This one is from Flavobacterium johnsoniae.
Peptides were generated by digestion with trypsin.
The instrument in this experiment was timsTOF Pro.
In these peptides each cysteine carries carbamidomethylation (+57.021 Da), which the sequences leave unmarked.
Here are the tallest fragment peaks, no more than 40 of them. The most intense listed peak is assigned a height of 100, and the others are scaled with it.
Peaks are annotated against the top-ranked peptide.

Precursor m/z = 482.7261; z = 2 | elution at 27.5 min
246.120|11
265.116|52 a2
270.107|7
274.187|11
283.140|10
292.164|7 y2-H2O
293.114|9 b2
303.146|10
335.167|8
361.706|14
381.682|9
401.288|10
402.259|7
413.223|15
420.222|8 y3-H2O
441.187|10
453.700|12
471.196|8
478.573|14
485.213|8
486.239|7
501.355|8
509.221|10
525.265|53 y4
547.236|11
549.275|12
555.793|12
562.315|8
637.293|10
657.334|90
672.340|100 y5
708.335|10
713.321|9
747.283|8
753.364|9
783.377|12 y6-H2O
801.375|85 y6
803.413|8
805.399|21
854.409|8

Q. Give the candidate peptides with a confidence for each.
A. YEFSQYK
Confidence: fairly confident, 95%
Next best: none

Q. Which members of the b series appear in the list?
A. b2.

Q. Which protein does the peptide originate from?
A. Hypothetical lipoprotein (Fjoh_0069, A5FNV5), residues 195 to 201.

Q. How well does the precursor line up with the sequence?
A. The theoretical m/z is 482.7242, which gives an error of +4.0 ppm.